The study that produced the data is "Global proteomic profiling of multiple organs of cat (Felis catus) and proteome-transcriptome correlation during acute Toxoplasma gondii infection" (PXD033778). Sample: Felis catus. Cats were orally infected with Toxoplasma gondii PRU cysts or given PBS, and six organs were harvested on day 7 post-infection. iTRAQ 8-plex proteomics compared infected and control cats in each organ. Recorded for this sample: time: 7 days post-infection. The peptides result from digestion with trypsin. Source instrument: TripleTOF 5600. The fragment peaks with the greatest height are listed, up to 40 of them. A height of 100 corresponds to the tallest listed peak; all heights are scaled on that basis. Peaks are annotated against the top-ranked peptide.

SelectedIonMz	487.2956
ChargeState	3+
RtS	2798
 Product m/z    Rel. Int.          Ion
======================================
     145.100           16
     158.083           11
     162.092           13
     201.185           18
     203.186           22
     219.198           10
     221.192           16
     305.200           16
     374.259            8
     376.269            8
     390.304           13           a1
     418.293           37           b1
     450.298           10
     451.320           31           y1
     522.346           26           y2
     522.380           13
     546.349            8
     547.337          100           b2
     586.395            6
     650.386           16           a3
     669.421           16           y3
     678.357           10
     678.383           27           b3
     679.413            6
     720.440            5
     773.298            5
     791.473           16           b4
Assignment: [+304.2054]-LEMIFAK[+304.2054] - 99%
Mods: an iTRAQ 8-plex tag on the N-terminus and an iTRAQ 8-plex tag on K7; Monoisotopic mass: 1458.8730 Da; Cleavages seen: 6 of 6; From protein: TOG domain-containing protein (CLASP2, A0ABI7WBB5); Protein positions: 216-222; Stretches of unproven order: none